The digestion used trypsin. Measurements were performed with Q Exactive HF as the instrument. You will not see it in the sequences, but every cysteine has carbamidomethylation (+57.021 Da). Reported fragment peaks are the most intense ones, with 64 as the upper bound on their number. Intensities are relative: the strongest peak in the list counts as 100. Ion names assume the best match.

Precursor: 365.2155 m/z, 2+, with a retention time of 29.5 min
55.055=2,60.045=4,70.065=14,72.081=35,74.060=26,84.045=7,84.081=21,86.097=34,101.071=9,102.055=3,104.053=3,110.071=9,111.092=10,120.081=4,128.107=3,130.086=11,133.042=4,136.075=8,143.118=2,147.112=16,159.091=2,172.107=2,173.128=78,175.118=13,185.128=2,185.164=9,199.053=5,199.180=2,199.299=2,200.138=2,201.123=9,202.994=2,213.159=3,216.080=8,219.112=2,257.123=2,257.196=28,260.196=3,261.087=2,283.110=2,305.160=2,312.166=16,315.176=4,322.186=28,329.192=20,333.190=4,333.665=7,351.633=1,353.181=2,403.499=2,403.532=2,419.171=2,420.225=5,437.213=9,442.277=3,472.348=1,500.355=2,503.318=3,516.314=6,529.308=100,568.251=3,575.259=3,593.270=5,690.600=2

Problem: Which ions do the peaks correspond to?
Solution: y(1) +R (175.118), y(3) +PG (329.192), y(4) +L (442.277), y(5) +S (529.308), b(2) +TV (201.123), y(3)-NH3 (312.166), a(1) (74.060), a(2) (173.128), S immonium (60.045), P immonium (70.065), V immonium (72.081), L/I immonium (86.097)

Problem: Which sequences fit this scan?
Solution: TVSLPGR, 85%; or anything else, 15%

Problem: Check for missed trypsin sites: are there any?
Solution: Zero.

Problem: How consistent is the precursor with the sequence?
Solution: The m/z should be 365.2163 in theory, so the error is -2.2 ppm.

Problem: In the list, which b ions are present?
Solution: b2.

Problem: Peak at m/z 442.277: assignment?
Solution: m/z 442.277 = y(4); the last 4 residues (LPGR), charge 1+.